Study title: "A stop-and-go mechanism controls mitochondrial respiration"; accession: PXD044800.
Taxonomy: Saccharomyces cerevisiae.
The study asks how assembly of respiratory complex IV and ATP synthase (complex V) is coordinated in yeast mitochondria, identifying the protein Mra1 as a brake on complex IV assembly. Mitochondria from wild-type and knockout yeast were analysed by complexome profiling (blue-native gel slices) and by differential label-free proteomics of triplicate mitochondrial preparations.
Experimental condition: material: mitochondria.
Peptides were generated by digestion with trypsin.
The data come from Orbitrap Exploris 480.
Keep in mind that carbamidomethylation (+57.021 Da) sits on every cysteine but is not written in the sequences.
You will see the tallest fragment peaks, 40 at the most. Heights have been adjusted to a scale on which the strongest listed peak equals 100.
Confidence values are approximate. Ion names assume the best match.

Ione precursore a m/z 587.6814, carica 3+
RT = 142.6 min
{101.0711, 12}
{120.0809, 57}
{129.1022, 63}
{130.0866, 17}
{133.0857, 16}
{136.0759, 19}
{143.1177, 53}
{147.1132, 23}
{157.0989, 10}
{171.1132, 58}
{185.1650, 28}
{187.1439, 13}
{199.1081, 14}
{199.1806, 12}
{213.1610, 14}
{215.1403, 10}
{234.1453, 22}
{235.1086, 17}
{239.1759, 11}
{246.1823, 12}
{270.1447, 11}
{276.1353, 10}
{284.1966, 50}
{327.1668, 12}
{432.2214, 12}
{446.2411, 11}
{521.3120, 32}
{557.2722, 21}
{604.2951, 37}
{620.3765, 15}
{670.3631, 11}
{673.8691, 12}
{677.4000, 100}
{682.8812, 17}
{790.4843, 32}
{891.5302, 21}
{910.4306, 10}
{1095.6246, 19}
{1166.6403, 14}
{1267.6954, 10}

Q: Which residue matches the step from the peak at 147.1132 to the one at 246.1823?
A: The gap amounts to 99.0691; the matching residue is valine (V) at residue mass 99.0684.

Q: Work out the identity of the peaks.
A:
147.1132,y1
246.1823,y2
521.3120,y5
620.3765,y6
677.4000,y7
790.4843,y8
891.5302,y9
1095.6246,y11
1267.6954,y13
682.8812,y14²⁺
171.1132,b2
284.1966,b3
129.1022,y1-H2O
130.0866,y1-NH3
673.8691,y14-H2O²⁺
143.1177,a2
157.0989,int(GV)
185.1650,int(VI-CO)
187.1439,int(TL-CO)
199.1081,int(PT)
213.1610,int(VI)
215.1403,int(TL)
270.1447,int(PTA)
276.1353,int(AGF)
327.1668,int(PTAG)
120.0809,immonium F

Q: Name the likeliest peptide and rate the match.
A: AVILPTAGFTLGVGAFVK (confidence 99%)

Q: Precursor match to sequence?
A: Expected m/z 587.6818; deviation -0.7 ppm.

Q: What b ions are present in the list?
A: b2 and b3.

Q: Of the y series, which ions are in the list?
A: y1, y2, y5, y6, y7, y8, y9, y11, y13 and y14.

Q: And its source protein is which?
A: MIOREX complex component 3 (MRX3, P38172), residues 15 to 32.